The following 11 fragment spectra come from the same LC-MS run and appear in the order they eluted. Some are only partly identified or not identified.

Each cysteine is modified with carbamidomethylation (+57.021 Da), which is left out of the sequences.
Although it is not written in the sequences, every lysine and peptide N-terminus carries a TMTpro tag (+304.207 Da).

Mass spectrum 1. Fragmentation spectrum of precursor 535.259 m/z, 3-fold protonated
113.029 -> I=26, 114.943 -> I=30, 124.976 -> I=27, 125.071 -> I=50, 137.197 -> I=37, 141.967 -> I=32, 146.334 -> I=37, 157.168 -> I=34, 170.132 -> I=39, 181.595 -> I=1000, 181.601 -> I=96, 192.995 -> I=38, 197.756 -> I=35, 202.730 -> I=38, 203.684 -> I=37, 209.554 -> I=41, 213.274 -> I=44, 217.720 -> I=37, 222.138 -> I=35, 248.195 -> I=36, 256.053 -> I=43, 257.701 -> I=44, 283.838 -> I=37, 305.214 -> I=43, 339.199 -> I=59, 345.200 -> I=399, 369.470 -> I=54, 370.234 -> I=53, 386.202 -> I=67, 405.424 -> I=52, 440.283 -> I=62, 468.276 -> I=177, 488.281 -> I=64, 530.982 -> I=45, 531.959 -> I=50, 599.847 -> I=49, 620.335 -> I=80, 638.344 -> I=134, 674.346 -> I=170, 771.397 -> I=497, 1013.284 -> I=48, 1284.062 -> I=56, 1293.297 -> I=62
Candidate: YST[+79.9663]PPGEALER
Chance of being right: 0.70
Other contenders: YS[+79.9663]TPPGEALER [0.30]
Positional isomers that this scan does not fully resolve.
Measured neutral mass: 1602.755 Da
Assignments for the leading candidate: 305.214 = tag ion | 386.202 = y(7)++ | 440.283 = a(1) | 468.276 = b(1) | 488.281 = y(4) | 638.344 = b(3)-H3PO4 | 674.346 = y(6) | 771.397 = y(7)

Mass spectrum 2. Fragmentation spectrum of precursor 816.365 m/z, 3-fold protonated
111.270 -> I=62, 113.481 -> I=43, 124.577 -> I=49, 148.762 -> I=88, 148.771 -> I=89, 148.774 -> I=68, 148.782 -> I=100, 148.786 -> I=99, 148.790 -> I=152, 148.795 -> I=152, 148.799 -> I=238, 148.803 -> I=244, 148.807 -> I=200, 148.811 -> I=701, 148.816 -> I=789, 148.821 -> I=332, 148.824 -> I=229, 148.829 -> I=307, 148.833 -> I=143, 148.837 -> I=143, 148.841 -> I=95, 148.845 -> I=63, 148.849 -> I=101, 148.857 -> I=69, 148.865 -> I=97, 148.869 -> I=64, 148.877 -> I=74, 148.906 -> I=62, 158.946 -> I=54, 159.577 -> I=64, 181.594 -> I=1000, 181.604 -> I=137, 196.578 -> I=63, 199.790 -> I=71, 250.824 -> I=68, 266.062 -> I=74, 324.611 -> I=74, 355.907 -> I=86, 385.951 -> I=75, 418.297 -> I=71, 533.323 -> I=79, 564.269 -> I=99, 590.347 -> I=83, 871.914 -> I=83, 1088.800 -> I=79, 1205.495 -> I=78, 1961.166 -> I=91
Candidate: LDGPTENIS[+79.9663]EDEAQSSSQR
Chance of being right: 0.30
Other contenders: LDGPTENISEDEAQSSS[+79.9663]QR [0.15]; LDGPTENISEDEAQS[+79.9663]SSQR [0.15]; LDGPTENISEDEAQSS[+79.9663]SQR [0.15]
Positional isomers that this scan does not fully resolve.
Measured neutral mass: 2446.073 Da
Assignments for the leading candidate: 418.297 = b(1) | 533.323 = b(2) | 564.269 = y(5) | 590.347 = b(3) | 1205.495 = y(11)-H3PO4

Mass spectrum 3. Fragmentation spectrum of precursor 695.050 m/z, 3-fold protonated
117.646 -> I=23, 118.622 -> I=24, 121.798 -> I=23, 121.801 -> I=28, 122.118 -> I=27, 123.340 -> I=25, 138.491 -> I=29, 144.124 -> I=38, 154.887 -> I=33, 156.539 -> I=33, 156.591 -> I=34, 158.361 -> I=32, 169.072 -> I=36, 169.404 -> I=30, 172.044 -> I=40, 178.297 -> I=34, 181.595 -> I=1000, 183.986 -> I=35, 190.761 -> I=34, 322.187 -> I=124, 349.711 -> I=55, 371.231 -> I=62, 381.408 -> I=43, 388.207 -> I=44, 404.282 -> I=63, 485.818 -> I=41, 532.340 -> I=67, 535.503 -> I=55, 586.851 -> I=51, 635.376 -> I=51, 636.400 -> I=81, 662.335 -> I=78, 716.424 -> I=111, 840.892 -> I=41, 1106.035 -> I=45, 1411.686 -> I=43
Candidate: VQTT[+79.9663]PPPTIQGQK
Chance of being right: 0.75
Other contenders: VQT[+79.9663]TPPPTIQGQK [0.15]
Positional isomers that this scan does not fully resolve.
Species: Mus musculus
Measured neutral mass: 2082.128 Da
Assignments for the leading candidate: 404.282 = b(1) | 532.340 = b(2) | 586.851 = y(8)++ | 635.376 = y(9)++ | 636.400 = y(3) | 716.424 = b(4)-H3PO4

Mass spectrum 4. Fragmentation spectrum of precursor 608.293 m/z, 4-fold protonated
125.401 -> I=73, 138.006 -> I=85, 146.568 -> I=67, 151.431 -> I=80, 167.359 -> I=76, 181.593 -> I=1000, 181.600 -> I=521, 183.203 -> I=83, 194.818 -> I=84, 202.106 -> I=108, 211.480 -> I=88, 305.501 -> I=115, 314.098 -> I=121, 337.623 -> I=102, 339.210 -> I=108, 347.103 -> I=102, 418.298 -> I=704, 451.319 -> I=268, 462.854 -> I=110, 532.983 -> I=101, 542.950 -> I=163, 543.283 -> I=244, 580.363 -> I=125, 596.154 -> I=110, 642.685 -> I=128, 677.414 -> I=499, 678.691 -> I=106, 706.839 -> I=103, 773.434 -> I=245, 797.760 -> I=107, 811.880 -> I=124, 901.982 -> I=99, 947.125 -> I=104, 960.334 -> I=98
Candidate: LPEEPS[+79.9663]SEDEQQPEK
Chance of being right: 0.45
Other contenders: LPEEPSS[+79.9663]EDEQQPEK [0.40]
Positional isomers that this scan does not fully resolve.
Species: Mus musculus
Measured neutral mass: 2429.143 Da
Assignments for the leading candidate: 339.210 = y(3)++ | 418.298 = b(1) | 451.319 = y(1) | 580.363 = y(2) | 677.414 = y(3) | 773.434 = b(4)

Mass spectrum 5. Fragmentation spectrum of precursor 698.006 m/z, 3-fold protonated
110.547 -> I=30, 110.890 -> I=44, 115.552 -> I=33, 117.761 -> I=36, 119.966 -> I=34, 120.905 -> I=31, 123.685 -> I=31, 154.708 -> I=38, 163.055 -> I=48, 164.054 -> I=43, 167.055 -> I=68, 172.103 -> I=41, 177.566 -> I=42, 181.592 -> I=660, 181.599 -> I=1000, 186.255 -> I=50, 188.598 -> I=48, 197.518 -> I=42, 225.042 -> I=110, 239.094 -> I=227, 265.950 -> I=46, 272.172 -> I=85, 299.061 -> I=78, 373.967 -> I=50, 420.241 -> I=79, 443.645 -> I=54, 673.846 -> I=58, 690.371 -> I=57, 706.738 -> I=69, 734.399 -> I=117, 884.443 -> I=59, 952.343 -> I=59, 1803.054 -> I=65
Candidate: DVTNLTVGGFTPM[+15.9949]S[+79.9663]PR
Chance of being right: 0.40
Other contenders: DVTNLTVGGFT[+79.9663]PM[+15.9949]SPR [0.15]
Positional isomers that this scan does not fully resolve.
Measured neutral mass: 2090.996 Da
Assignments for the leading candidate: 272.172 = y(2) | 420.241 = b(1) | 734.399 = b(4)

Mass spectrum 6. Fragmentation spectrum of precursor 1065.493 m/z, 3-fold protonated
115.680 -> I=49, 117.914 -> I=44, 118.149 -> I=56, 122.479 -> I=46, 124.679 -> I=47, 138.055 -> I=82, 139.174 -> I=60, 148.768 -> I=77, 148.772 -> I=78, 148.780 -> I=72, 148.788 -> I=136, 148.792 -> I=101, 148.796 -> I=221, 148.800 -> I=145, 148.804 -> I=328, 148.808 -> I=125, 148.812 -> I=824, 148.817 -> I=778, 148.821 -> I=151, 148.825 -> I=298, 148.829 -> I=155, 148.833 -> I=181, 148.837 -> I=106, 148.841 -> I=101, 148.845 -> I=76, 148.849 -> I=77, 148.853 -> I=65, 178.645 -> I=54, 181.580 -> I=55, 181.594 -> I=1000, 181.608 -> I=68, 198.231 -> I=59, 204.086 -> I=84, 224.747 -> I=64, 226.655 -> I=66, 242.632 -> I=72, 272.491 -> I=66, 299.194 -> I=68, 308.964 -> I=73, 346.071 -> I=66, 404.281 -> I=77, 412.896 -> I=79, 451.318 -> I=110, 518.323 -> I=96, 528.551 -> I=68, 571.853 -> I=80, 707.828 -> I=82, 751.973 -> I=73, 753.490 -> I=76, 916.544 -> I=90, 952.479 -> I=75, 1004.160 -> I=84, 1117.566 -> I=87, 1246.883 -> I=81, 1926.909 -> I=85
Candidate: VNPTVTFS[+79.9663]ENYTCSDSEEGLEK
Chance of being right: 0.15
Other contenders: VNPTVTFSENY[+79.9663]TCSDSEEGLEK [0.15]; VNPTVTFSENYTCSDS[+79.9663]EEGLEK [0.10]; VNPTVTFSENYTCS[+79.9663]DSEEGLEK [0.10]
Positional isomers that this scan does not fully resolve.
Measured neutral mass: 3193.457 Da
Assignments for the leading candidate: 404.281 = b(1) | 451.318 = y(1) | 518.323 = b(2) | 916.544 = b(6)

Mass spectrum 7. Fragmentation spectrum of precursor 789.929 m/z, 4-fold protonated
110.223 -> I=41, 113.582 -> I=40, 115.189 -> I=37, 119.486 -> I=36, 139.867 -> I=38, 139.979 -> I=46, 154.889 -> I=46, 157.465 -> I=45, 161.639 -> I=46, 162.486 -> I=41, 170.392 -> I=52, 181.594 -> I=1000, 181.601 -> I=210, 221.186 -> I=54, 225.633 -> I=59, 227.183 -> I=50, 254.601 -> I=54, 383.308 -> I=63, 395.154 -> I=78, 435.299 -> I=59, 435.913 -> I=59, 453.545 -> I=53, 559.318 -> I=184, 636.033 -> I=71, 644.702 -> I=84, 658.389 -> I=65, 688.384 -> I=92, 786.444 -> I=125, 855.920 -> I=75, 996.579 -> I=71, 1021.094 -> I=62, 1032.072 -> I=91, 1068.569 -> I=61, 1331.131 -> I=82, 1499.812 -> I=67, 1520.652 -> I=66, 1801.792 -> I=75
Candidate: KLS[+79.9663]RPQAFEEATNPLQVPSLSR
Chance of being right: 0.40
Other contenders: KLSRPQAFEEAT[+79.9663]NPLQVPSLSR [0.20]
Positional isomers that this scan does not fully resolve.
Measured neutral mass: 3155.687 Da
Assignments for the leading candidate: 559.318 = y(5) | 658.389 = y(6) | 786.444 = y(7) | 996.579 = y(9) | 1032.072 = b(13)-H3PO4++

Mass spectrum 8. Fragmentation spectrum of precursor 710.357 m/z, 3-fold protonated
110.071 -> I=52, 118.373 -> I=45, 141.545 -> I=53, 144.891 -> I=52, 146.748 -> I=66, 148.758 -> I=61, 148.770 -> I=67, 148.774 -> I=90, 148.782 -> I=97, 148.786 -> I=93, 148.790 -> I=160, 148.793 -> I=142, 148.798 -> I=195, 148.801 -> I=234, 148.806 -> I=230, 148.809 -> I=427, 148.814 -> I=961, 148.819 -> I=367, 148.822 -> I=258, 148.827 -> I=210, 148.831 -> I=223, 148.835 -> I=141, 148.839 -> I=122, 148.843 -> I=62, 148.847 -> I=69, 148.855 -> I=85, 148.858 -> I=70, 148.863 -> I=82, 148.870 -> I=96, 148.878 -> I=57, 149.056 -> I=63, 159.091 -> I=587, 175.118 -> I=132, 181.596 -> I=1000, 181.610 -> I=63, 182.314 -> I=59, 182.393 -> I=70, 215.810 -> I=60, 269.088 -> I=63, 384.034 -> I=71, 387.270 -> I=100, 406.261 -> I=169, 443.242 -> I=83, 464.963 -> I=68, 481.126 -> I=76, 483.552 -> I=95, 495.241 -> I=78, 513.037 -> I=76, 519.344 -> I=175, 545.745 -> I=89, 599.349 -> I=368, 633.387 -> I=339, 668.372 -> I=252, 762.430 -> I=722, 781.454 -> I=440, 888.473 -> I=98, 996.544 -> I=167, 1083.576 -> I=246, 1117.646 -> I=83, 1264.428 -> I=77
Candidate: TLNEWSSQIS[+79.9663]PDLVR
Chance of being right: 0.99
Bond coverage: 7 of 14
Species: Mus musculus
Measured neutral mass: 2128.049 Da
Assignments: 159.091 = W immonium | 175.118 = y(1) | 387.270 = y(3) | 406.261 = b(1) | 495.241 = y(8)-H2O++ | 519.344 = b(2) | 599.349 = y(5) | 633.387 = b(3) | 668.372 = y(6)-H3PO4 | 762.430 = b(4) | 781.454 = y(7)-H3PO4 | 996.544 = y(9)-H3PO4 | 1083.576 = y(10)-H3PO4

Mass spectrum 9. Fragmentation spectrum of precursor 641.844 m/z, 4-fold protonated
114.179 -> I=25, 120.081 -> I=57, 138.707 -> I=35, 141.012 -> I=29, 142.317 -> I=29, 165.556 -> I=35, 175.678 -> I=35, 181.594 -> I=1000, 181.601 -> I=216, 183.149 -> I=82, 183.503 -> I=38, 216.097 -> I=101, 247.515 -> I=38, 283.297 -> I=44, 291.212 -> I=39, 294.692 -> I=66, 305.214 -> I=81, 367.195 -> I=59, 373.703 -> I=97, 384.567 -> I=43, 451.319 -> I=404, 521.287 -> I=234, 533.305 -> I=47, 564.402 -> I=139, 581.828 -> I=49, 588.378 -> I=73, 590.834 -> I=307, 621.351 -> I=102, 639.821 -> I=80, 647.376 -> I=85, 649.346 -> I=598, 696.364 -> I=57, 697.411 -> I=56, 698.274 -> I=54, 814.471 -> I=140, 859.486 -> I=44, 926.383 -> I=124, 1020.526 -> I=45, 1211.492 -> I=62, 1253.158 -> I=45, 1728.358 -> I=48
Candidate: SEQPLSQVLPSLS[+79.9663]PEHK
Chance of being right: 0.85
Other contenders: SEQPLSQVLPS[+79.9663]LSPEHK [0.15]
Positional isomers that this scan does not fully resolve.
Bond coverage: 8 of 16
Species: Mus musculus
Measured neutral mass: 2563.347 Da
Assignments for the leading candidate: 216.097 = int SQ | 294.692 = y(2)++ | 305.214 = tag ion | 451.319 = y(1) | 521.287 = b(2) | 588.378 = y(2) | 590.834 = y(8)-H3PO4++ | 621.351 = a(3) | 639.821 = y(8)++ | 647.376 = y(9)-H3PO4++ | 649.346 = b(3) | 696.364 = y(9)++ | 814.471 = y(4) | 859.486 = b(5)

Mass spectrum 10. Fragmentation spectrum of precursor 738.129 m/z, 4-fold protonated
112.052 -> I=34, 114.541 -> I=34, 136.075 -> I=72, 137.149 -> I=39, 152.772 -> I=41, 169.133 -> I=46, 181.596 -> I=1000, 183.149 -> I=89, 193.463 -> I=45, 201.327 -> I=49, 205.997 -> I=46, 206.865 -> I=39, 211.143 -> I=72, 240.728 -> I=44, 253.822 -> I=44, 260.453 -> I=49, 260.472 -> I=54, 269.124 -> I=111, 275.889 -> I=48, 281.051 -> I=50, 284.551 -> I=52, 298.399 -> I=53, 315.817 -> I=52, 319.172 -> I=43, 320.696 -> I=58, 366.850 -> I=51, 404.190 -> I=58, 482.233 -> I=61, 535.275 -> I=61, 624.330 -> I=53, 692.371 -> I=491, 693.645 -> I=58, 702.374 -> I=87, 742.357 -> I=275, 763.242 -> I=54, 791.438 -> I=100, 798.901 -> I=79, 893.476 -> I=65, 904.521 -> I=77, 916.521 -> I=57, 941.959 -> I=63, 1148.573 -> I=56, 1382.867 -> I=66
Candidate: RSLLS[+79.9663]GEETGSLPGNYLVPIYSGR
Chance of being right: 0.30
Other contenders: RSLLSGEETGS[+79.9663]LPGNYLVPIYSGR [0.30]; RSLLSGEET[+79.9663]GSLPGNYLVPIYSGR [0.15]; RS[+79.9663]LLSGEETGSLPGNYLVPIYSGR [0.10]
Positional isomers that this scan does not fully resolve.
Species: Mus musculus
Measured neutral mass: 2948.487 Da
Assignments for the leading candidate: 136.075 = Y immonium | 269.124 = int PGN | 319.172 = y(3) | 482.233 = y(4) | 692.371 = y(6) | 702.374 = b(11)-H3PO4++ | 742.357 = b(11)-H2O++ | 791.438 = y(7) | 798.901 = b(12)-H2O++ | 904.521 = y(8) | 941.959 = b(15)++

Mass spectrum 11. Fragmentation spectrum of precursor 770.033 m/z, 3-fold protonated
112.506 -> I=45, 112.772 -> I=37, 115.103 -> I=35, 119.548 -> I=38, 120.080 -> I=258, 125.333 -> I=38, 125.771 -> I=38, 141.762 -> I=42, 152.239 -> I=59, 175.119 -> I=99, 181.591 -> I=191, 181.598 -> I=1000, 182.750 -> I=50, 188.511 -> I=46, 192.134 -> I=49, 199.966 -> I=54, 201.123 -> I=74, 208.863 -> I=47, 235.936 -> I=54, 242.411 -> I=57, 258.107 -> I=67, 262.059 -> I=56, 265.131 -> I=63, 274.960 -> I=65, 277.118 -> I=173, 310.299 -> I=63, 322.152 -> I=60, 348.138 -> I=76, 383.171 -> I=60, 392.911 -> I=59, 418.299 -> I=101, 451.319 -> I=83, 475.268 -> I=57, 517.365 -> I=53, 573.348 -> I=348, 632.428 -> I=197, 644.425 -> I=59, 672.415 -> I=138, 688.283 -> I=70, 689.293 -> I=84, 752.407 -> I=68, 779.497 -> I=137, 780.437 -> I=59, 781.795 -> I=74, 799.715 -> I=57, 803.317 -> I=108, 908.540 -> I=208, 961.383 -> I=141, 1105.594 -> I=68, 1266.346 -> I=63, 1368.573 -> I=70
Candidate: ITIFEVLESADGS[+79.9663]EEER
Chance of being right: 0.98
Bond coverage: 5 of 16
Species: Mus musculus
Measured neutral mass: 2307.077 Da
Assignments: 120.080 = F immonium | 175.119 = y(1) | 418.299 = b(1) | 632.428 = b(3) | 688.283 = y(6)-H3PO4 | 779.497 = b(4) | 803.317 = y(7)-H3PO4 | 908.540 = b(5) | 961.383 = y(9)-H3PO4

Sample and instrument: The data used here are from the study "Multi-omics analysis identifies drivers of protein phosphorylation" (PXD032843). The sample was obtained from Mus musculus. The study asks which genetic factors drive protein phosphorylation across genetically diverse mice. Heart, kidney and liver from one male and one female mouse of each of 58 Collaborative Cross strains were profiled for proteins, phosphopeptides and transcripts. Phosphorylation QTL were mapped and mediation analysis identified kinases and other regulators. Each run is a TMT multiplex of many mice. Recorded for this sample: strain: Collaborative Cross strains (mixed in multiplex); material: heart; treatment: fasted 6 hours; extract: Fe-NTA phosphopeptide enrichment; multiplexed samples: male and female mice of 58 Collaborative Cross strains plus pooled reference. Proteins were proteolysed with trypsin. For these spectra the fragmentation method was HCD.